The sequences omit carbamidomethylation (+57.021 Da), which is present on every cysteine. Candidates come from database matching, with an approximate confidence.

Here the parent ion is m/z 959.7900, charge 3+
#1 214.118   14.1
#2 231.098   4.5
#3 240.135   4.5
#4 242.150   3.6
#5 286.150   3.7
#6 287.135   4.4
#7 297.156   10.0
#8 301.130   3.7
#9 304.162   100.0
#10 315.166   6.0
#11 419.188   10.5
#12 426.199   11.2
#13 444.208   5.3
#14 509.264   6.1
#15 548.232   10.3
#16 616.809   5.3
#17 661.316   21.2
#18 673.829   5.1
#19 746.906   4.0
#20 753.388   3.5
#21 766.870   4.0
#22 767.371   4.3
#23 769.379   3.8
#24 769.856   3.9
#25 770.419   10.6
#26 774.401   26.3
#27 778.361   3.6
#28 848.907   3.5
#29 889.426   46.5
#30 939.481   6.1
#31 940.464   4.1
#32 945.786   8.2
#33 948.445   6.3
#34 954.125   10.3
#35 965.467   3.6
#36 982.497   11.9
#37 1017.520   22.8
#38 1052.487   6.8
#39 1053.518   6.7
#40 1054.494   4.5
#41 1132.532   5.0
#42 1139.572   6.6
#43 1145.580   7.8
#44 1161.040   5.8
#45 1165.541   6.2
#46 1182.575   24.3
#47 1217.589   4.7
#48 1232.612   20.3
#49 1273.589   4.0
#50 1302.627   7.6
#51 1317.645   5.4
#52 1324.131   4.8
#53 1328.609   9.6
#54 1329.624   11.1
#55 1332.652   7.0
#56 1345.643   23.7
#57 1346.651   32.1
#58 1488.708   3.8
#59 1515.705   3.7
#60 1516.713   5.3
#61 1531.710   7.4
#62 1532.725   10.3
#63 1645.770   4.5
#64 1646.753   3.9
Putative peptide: (carb)-AVTELGRPDAEYWNSQKDILEDER 0.99
Calculated mass: 2876.3577 Da
Share of listed intensity explained: 88%
Precursor neutral mass: 2876.348 Da
Labelled peaks:
214.118: b2+
231.098: int TE
286.150: y2-H2O+
287.135: y2-NH3+
297.156: b3-H2O+
301.130: int WN
304.162: y2+
315.166: b3+
419.188: y3+
426.199: b4-H2O+
444.208: b4+
509.264: y8++
548.232: y4+
616.809: y10++
661.316: y5+
673.829: y11++
753.388: b7-NH3+
766.870: y12++
767.371: y12++ isotope
770.419: b7+
774.401: y6+
889.426: y7+
948.445: y15++
954.125: prec-NH3+++
965.467: b9-NH3+
982.497: b9+
1017.520: y8+
1052.487: b18++
1054.494: y17++
1132.532: y18++
1145.580: y9+
1161.040: y19++
1165.541: b11-NH3+
1182.575: b11+
1217.589: y20++
1232.612: y10+
1273.589: y21-NH3++
1317.645: a12+
1324.131: y22-NH3++
1328.609: b12-NH3+
1329.624: y11-NH3+
1345.643: b12+
1346.651: y11+
1515.705: y12-NH3+
1516.713: y12-NH3+ isotope
1531.710: b13+
1532.725: y12+
1645.770: b14+

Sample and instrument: The analysed material came from Homo sapiens. Recorded for this sample: material: lung tissue; clinical group: adjacent non-tumor lung; method: label-free LC-MS/MS, Q Exactive, basic reversed-phase fractionation; fraction: bRPLC fraction 12. Fragmentation was carried out by HCD.